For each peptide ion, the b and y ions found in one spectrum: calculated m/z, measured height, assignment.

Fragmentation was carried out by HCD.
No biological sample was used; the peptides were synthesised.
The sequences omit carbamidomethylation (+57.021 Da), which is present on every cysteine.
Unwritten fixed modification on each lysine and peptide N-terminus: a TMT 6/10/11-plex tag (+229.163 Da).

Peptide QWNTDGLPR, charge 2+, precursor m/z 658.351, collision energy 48
    175.119 54 "y1"
    272.172 51 "y2"
    358.229 80 "b1"
    385.256 4 "y3"
    442.277 100 "y4"
    544.308 15 "b2"
    557.304 3 "y5"
    658.351 14 "y6"
    759.399 3 "b4"
    772.395 3 "y7"
    874.426 14 "b5"
    931.447 7 "b6"
    958.474 1 "y8"

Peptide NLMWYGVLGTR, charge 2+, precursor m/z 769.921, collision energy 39
    175.119 54 "y1"
    276.167 6 "y2"
    333.188 14 "y3"
    344.213 100 "b1"
    446.272 13 "y4"
    457.297 69 "b2"
    545.341 6 "y5"
    588.338 79 "b3"
    602.362 28 "y6"
    765.425 30 "y7"
    774.417 52 "b4"
    937.480 22 "b5"
    951.505 37 "y8"
    994.502 65 "b6"
    1082.545 40 "y9"
    1093.570 30 "b7"
    1195.629 23 "y10"
    1206.654 10 "b8"
    1263.676 3 "b9"
    1364.723 9 "b10"

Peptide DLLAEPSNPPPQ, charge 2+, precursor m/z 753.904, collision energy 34
    147.076 8 "y1"
    244.129 53 "y2"
    341.182 94 "y3"
    345.197 13 "b1"
    438.235 100 "y4"
    458.281 19 "b2"
    552.278 1 "y5"
    571.365 29 "b3"
    642.402 33 "b4"
    771.445 86 "b5"
    868.498 3 "b6"
    955.530 8 "b7"
    1069.573 30 "b8"
    1166.625 2 "b9"

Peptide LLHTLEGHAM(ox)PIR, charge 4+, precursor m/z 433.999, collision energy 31
    175.119 22 "y1"
    193.132 9 "y3++"
    266.649 2 "y4++"
    288.203 4 "y2"
    297.202 31 "b3++"
    302.168 2 "y5++"
    343.254 40 "b1"
    347.726 22 "b4++"
    370.697 10 "y6++"
    377.556 21 "b8+++"
    385.256 90 "y3"
    399.208 16 "y7++"
    401.235 4 "b9+++"
    404.268 3 "b5++"
    426.552 3 "y11+++"
    450.246 3 "b10+++"
    456.338 100 "b2"
    463.729 13 "y8++"
    468.789 6 "b6++"
    497.300 19 "b7++"
    520.271 15 "y9++"
    532.291 13 "y4"
    565.830 11 "b8++"
    570.795 12 "y10++"
    593.397 12 "b3"
    601.348 3 "b9++"
    603.328 17 "y5"
    674.866 1 "b10++"
    694.445 4 "b4"
    740.387 2 "y6"
    797.409 6 "y7"
    807.529 1 "b5"
    926.451 4 "y8"
    936.572 2 "b6"
    993.593 5 "b7"

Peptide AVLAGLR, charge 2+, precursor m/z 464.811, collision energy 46
    175.119 100 "y1"
    288.203 6 "y2"
    301.207 64 "b1"
    345.224 7 "y3"
    400.276 82 "b2"
    416.262 10 "y4"
    513.360 71 "b3"
    529.346 9 "y5"
    584.397 33 "b4"
    628.414 7 "y6"
    641.418 28 "b5"